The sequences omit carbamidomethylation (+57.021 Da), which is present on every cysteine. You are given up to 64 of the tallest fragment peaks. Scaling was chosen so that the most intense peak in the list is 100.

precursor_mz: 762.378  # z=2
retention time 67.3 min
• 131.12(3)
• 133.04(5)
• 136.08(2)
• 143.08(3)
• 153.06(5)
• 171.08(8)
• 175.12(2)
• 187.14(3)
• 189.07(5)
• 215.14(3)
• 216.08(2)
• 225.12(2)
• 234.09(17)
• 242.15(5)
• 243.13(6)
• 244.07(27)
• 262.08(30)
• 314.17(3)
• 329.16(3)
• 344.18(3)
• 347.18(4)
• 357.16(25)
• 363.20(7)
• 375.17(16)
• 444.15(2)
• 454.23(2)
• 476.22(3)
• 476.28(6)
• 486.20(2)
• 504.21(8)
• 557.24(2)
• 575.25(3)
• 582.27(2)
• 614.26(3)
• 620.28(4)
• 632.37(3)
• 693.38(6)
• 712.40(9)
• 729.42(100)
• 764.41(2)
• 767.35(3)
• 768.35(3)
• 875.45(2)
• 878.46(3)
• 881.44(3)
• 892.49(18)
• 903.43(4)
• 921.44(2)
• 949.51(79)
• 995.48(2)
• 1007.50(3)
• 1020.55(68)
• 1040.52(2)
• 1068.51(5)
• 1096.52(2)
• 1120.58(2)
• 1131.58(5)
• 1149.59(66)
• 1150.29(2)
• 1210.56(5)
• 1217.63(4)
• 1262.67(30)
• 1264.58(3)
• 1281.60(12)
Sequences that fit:
1. CTIEAGYPGVLSSR[Methyl] (0.55)
Measured neutral mass: 1522.741 Da
Peak labels:
a1 133.04
imm Y 136.08
TI-CO internal 187.14
TI internal 215.14
IE-H2O internal 225.12
a2 234.09
IE internal 243.13
b2-H2O 244.07
b2 262.08
IEA internal 314.17
TIE internal 344.18
a3 347.18
b3-H2O 357.16
y3 363.20
b3 375.17
a4 476.22
y4 476.28
b4-H2O 486.20
b4 504.21
b5-H2O 557.24
b5 575.25
b6-H2O 614.26
y6 632.37
y7-NH3 712.40
y7 729.42
y8-NH3 875.45
y8 892.49
y9 949.51
y10 1020.55
y11-H2O 1131.58
y11 1149.59
y12 1262.67

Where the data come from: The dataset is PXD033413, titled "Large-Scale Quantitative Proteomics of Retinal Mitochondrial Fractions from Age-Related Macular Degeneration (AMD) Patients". Taxon: Homo sapiens. Experimental condition: material: retinal pigment epithelium, organelle-enriched fraction; clinical group: early AMD (Minnesota Grading System stage 2). The peptides come from proteins digested with trypsin. Mass spectrometer: Orbitrap Fusion Lumos.